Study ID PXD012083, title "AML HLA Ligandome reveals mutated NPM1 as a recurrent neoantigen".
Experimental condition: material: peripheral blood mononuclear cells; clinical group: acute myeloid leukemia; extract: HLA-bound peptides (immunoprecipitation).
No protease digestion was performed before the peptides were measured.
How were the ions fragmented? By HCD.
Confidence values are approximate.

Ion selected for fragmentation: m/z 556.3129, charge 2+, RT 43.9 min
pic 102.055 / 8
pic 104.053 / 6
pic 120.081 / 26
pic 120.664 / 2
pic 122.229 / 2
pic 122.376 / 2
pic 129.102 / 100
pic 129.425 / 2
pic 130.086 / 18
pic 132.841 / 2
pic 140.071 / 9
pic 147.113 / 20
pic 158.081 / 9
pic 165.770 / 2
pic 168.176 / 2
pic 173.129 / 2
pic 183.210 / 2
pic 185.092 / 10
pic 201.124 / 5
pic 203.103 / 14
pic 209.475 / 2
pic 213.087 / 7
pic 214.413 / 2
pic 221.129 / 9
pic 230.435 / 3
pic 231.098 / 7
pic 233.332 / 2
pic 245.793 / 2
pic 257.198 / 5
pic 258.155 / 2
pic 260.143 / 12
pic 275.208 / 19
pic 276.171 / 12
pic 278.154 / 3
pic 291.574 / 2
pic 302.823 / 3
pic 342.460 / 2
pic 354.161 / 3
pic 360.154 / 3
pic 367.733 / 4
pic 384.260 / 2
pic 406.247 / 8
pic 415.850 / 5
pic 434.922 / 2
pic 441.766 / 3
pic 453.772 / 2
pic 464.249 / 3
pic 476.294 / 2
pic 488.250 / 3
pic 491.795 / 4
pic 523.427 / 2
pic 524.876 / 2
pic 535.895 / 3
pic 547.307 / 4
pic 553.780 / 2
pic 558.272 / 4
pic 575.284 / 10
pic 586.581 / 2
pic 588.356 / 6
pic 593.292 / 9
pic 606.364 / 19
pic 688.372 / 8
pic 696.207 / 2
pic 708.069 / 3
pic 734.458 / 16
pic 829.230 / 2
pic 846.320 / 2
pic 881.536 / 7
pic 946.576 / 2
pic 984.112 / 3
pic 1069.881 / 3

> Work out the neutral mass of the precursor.
1110.611 Da, found by subtracting 1.00728 from the m/z and multiplying the difference by 2.

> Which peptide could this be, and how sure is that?
ETFKSIMKK
Confidence: very high

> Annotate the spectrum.
147.11 is y1; 275.21 is y2; 406.25 is y3; 606.36 is y5; 734.46 is y6; 367.73 is y6^2; 881.54 is y7; 491.80 is y8^2; 231.10 is b2; 593.29 is b5; 129.10 is y1-H2O; 130.09 is y1-NH3; 257.20 is y2-H2O; 588.36 is y5-H2O; 213.09 is b2-H2O; 360.15 is b3-H2O; 488.25 is b4-H2O; 575.28 is b5-H2O; 688.37 is b6-H2O; 102.06 is a1; 203.10 is a2; 547.31 is p-H2O^2; 173.13 is internal SI-CO; 201.12 is internal SI; 260.14 is internal MK; 276.17 is internal FK; 464.25 is internal TFKS; 104.05 is immonium M; 120.08 is immonium F

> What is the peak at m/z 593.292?
The peak at m/z 593.292 is assigned to b5, which represents the first 5 residues (ETFKS), charge 1+.

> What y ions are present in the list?
y1, y2, y3, y5, y6, y7 and y8.

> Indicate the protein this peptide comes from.
Transcription factor p65 (RELA, Q04206), residues 307 to 315.